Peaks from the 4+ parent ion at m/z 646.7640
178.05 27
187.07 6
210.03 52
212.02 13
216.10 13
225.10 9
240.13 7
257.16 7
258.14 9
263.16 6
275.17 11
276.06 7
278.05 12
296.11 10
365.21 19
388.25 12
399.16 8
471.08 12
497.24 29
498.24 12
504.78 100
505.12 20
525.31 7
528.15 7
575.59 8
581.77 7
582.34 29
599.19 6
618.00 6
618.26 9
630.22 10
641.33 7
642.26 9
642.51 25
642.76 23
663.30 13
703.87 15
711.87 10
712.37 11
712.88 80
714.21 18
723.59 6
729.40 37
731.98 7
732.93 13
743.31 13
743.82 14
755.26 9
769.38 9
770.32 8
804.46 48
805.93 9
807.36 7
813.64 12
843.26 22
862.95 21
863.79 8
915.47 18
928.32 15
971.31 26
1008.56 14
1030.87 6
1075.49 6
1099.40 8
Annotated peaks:
275.17	y2+
388.25	y3+
525.31	y4+
263.16	y4++
582.34	y5+
729.40	y6+
365.21	y6++
915.47	y8+
1075.49	y9+
581.77	y10++
663.30	y11++
743.31	y12++
807.36	y13++
731.98	y18+++
770.32	y19+++
618.00	y20++++
276.06	b2+
528.15	b4+
599.19	b5+
714.21	b6+
843.26	b7+
971.31	b8+
1099.40	b9+
630.22	b10++
755.26	b12++
863.79	b14++
928.32	b15++
732.93	b18+++
257.16	y2-H2O+
258.14	y2-NH3+
712.37	y6-NH3+
642.26	precursor-H2O++++
642.51	precursor-NH3++++
642.76	precursor-NH3++++ iso1
743.82	y12++ iso1
Match: DC(+57.02)DHADEQKC(+57.02)YSC(+57.02)GEFGHIQK, probability 99%
Mods: carbamidomethylation on C2, carbamidomethylation on C10 and carbamidomethylation on C13 | Cleavages seen: 19 of 20 | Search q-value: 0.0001 | Protein: CCHC-type zinc finger nucleic acid binding protein (CNBP, P62633) | Position in protein: 110-130 | Taxon: Homo sapiens | Precursor neutral mass: 2583.027 Da | Residues whose order the peaks leave open: Q20-K21

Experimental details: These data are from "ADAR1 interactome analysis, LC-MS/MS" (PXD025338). Taxon: Homo sapiens. The sample: strain: HEK-293T; material: cells. The peptides come from proteins digested with trypsin. Instrument: Q Exactive, HCD.